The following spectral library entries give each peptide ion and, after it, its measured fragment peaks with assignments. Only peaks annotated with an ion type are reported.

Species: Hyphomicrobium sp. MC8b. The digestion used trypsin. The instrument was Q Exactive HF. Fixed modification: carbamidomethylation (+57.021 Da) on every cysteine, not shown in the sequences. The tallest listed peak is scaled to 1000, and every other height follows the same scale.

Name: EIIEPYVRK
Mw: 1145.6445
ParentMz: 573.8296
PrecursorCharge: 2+
mz: [84.045, 84.081, 86.097, 102.055, 129.102, 130.086, 136.075, 147.112, 199.181, 215.139, 225.123, 227.174, 233.129, 243.134, 261.123, 286.186, 303.214, 331.703, 338.209, 356.216, 360.192, 385.256, 387.217, 402.281, 500.298, 516.292, 565.344, 645.368, 662.398, 773.421, 791.439, 904.523]
intensity: [23, 59, 901, 89, 26, 23, 112, 23, 21, 1000, 71, 17, 54, 501, 74, 23, 21, 160, 45, 21, 22, 22, 84, 18, 74, 50, 85, 112, 838, 79, 202, 245]
assignment: ["imm E-H2O", "imm K-NH3", "imm L/I", "a(1)", "y(1)-H2O", "y(1)-NH3", "imm Y", "y(1)", "int(II-CO)", "a(2)", "b(2)-H2O", "int(II)", "int(PY-CO)", "b(2)", "int(PY)", "y(2)-NH3", "y(2)", "y(5)^2", "b(3)-H2O", "b(3)", "int(PYV)", "y(3)-NH3", "y(6)-H2O^2", "y(3)", "y(8)-H2O^2", "int(PYVR)", "y(4)", "y(5)-NH3", "y(5)", "y(6)-H2O", "y(6)", "y(7)"]
Confidence in the match: 0.99

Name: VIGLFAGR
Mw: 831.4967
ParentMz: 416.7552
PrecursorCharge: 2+
mz: [72.081, 86.097, 112.087, 120.081, 143.118, 158.092, 171.113, 175.119, 185.165, 213.160, 215.114, 219.114, 232.140, 233.165, 261.157, 270.182, 286.152, 303.178, 318.182, 389.215, 433.217, 450.246, 563.326, 620.351]
intensity: [433, 1000, 38, 419, 41, 85, 38, 157, 484, 77, 47, 41, 15, 11, 33, 48, 63, 40, 63, 11, 14, 92, 16, 339]
assignment: ["imm V", "imm L/I", "imm R-NH3", "imm F", "int(IG-CO)", "y(1)-NH3", "int(IG)", "y(1)", "a(2)", "b(2)", "y(2)-NH3", "int(FA)", "y(2)", "int(LF-CO)", "int(LF)", "b(3)", "y(3)-NH3", "y(3)", "int(GLF)", "int(GLFA)", "y(4)-NH3", "y(4)", "y(5)", "y(6)"]
Confidence in the match: 0.99

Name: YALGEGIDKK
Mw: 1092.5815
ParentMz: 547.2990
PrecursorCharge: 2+
mz: [84.045, 84.081, 86.097, 102.055, 129.102, 130.086, 136.076, 143.117, 147.113, 171.114, 187.071, 207.113, 235.107, 244.093, 244.129, 257.198, 275.207, 357.174, 390.236, 560.336, 689.386, 746.404, 859.481, 930.523]
intensity: [168, 256, 540, 92, 644, 67, 1000, 40, 131, 71, 31, 675, 367, 30, 112, 24, 139, 24, 65, 132, 26, 292, 155, 73]
assignment: ["imm E-H2O", "imm K-NH3", "imm L/I", "imm E", "y(1)-H2O", "y(1)-NH3", "imm Y", "int(LG-CO)", "y(1)", "int(LG)", "int(GE)", "a(2)", "b(2)", "int(GEG)", "int(DK)", "y(2)-H2O", "y(2)", "int(LGEG)", "y(3)", "y(5)", "y(6)", "y(7)", "y(8)", "y(9)"]
Confidence in the match: 0.99

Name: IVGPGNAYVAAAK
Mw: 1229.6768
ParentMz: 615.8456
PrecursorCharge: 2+
mz: [86.097, 127.087, 129.102, 130.086, 136.075, 147.113, 155.081, 185.165, 200.137, 212.103, 213.160, 218.150, 269.123, 270.179, 289.186, 313.184, 326.146, 334.176, 340.161, 349.148, 360.224, 405.215, 459.291, 472.750, 481.258, 503.228, 509.769, 622.356, 693.392, 807.431, 864.456, 961.503, 1018.530]
intensity: [1000, 272, 246, 135, 113, 198, 251, 884, 31, 46, 182, 176, 89, 30, 159, 27, 46, 31, 141, 26, 254, 25, 225, 29, 207, 34, 42, 288, 203, 116, 250, 101, 275]
assignment: ["imm L/I", "int(GP-CO)", "y(1)-H2O", "y(1)-NH3", "imm Y", "y(1)", "int(GP)", "a(2)", "y(2)-H2O", "int(GPG)", "b(2)", "y(2)", "int(PGN)", "b(3)", "y(3)", "int(VAAA)", "int(GPGN)", "int(AYV)", "int(PGNA)", "int(NAY)", "y(4)", "int(AYVA)", "y(5)", "y(10)-NH3^2", "y(10)^2", "int(PGNAY)", "y(11)^2", "y(6)", "y(7)", "y(8)", "y(9)", "y(10)", "y(11)"]
Confidence in the match: 0.99